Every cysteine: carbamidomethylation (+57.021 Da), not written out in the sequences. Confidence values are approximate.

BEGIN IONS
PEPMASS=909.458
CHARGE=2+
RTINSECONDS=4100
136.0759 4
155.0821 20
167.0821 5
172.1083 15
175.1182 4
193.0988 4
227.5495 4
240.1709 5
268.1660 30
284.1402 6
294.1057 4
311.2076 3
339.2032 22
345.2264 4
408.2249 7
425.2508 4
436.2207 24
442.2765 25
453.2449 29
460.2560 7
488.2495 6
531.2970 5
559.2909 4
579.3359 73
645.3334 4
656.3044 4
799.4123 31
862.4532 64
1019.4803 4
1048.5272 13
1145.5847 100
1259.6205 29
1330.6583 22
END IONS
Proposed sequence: GYPGLANPWPADHPGLR, 99%
Intensity explained: 87%; Protein: Lytic murein transglycosylase (Pden_1653, A1B2K6); Species: Paracoccus denitrificans; Measured neutral mass: 1816.901 Da; Residues whose order the peaks leave open: G1-Y2, P3-L5, P10-D12, G15-L16
What each peak is: {"175.1182": "y1", "345.2264": "y3", "442.2765": "y4", "579.3359": "y5", "862.4532": "y8", "1048.5272": "y9", "1145.5847": "y10", "1259.6205": "y11", "1330.6583": "y12", "799.4123": "y15(2+)", "488.2495": "b5", "559.2909": "b6", "425.2508": "y4-NH3", "656.3044": "b7-NH3", "193.0988": "a2", "460.2560": "a5", "155.0821": "internal-PG", "268.1660": "internal-PGL", "284.1402": "internal-PW", "339.2032": "internal-PGLA", "453.2449": "internal-PGLAN", "136.0759": "immonium Y"}

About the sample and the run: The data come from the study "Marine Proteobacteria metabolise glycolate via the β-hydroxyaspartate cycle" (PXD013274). This one is from Paracoccus denitrificans PD1222. Sample conditions: strain: PD1222; material: cells; time: mid-exponential phase; extract: SDS lysate, tryptic peptides (SP3). The protease here was trypsin. Source instrument: Q Exactive.